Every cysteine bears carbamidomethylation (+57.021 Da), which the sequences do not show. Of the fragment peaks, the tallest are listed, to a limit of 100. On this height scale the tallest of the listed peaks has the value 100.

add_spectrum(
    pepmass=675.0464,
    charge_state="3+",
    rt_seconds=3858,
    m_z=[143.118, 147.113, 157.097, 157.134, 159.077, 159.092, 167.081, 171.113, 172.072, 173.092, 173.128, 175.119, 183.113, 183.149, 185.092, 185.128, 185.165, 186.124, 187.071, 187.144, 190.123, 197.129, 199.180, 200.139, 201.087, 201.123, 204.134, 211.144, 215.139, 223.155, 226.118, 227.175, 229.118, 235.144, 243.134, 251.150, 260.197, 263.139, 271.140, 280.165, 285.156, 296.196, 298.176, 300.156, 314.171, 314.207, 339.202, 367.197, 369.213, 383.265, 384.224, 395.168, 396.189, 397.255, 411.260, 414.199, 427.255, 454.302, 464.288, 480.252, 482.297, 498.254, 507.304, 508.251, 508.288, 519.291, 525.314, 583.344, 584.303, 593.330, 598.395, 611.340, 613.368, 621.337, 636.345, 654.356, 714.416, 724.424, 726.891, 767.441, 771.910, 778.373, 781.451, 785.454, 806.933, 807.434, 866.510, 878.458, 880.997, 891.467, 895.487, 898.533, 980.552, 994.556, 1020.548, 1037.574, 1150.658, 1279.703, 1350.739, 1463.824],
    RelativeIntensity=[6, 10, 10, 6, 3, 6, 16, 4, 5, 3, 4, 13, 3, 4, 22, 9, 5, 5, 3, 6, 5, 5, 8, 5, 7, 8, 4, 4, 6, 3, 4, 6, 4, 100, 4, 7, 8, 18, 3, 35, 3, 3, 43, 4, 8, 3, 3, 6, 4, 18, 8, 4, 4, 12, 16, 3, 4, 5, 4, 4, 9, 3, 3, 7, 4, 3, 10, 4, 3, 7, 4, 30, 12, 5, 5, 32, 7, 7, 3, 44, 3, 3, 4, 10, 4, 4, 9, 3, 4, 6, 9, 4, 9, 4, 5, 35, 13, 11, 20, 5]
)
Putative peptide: YVPSLIAEIGNVIEQHLK
Estimated probability: 0.99
Alternatives: none
PTMs: none; Formula: C93H151N23O27; Bonds covered: 14 of 17; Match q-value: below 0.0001; Species: Aliivibrio salmonicida; Residues the ladder does not order: Y1-V2, P3-L5
Assigned peaks: 147.113 -> y_1 | 235.144 -> a_2 | 260.197 -> y_2 | 263.139 -> b_2 | 271.140 -> internal GNV | 280.165 -> internal PSL-H2O | 285.156 -> internal IGN | 296.196 -> internal SLI-H2O | 298.176 -> internal PSL | 300.156 -> internal EIG | 314.171 -> internal IAE | 314.207 -> internal SLI | 384.224 -> y_6²⁺ | 395.168 -> internal EQH | 397.255 -> y_3 | 411.260 -> internal PSLI | 414.199 -> internal EIGN | 427.255 -> internal LIAE | 482.297 -> internal PSLIA | 507.304 -> y_4-H2O | 508.251 -> internal IEQH | 508.288 -> y_4-NH3 | 519.291 -> y_9²⁺ | 525.314 -> y_4 | 611.340 -> internal PSLIAE | 636.345 -> y_5-H2O | 654.356 -> y_5 | 767.441 -> y_6 | 866.510 -> y_7 | 880.997 -> y_16²⁺ | 980.552 -> y_8 | 1020.548 -> y_9-NH3 | 1037.574 -> y_9 | 1150.658 -> y_10 | 1279.703 -> y_11 | 1350.739 -> y_12 | 1463.824 -> y_13

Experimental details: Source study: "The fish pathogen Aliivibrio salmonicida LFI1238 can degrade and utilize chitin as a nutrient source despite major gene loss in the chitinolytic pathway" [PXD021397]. The sample was prepared from Aliivibrio salmonicida LFI1238. Recorded for this sample: strain: LFI1238; medium: minimal medium with 1% beta-chitin as sole carbon source; time: mid-exponential phase. Proteins were cut into peptides with trypsin. Fragmentation was carried out by HCD, with Q Exactive as the instrument.